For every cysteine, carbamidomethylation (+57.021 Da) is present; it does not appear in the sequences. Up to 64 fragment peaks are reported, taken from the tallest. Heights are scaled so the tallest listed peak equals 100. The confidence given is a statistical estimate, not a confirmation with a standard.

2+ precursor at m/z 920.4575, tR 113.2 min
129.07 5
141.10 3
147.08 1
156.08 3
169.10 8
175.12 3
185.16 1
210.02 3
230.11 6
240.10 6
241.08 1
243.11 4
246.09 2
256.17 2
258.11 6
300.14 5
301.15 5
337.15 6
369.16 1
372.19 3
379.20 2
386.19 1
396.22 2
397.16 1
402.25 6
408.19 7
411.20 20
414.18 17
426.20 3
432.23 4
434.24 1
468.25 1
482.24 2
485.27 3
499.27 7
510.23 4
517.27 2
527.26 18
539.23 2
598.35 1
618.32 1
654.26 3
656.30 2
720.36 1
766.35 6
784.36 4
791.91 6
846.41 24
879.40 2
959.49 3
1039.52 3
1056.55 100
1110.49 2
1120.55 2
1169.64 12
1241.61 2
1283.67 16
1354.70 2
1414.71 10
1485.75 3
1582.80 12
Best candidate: EQPAMNLPLPMTDNIR (99%)
Modified residues: none; Share of listed intensity explained: 76%; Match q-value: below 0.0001; Protein: DUF4399 domain-containing protein (PA0315, Q9I6H6); Organism: Pseudomonas aeruginosa; Observed mass: 1838.900 Da; Residues whose order the peaks leave open: E1-Q2, P10-M11, N14-I15
Peak assignments: 175.12 y1 | 402.25 y3 | 517.27 y4 | 618.32 y5 | 846.41 y7 | 959.49 y8 | 1056.55 y9 | 1169.64 y10 | 1283.67 y11 | 1414.71 y12 | 1485.75 y13 | 1582.80 y14 | 791.91 y14^2+ | 258.11 b2 | 426.20 b4 | 784.36 b7 | 1039.52 y9-NH3 | 240.10 b2-H2O | 241.08 b2-NH3 | 337.15 b3-H2O | 408.19 b4-H2O | 539.23 b5-H2O | 654.26 b6-NH3 | 766.35 b7-H2O | 230.11 a2 | 141.10 internal PA-CO | 169.10 internal PA | 246.09 internal MN | 300.14 internal PAM | 414.18 internal PAMN | 527.26 internal PAMNL

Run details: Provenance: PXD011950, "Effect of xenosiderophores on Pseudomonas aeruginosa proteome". The sample was obtained from Pseudomonas aeruginosa PAO1. Sample details: strain: PAO1; material: cell lysate; medium: iron-starvation medium. Digest: trypsin. The data come from Q Exactive.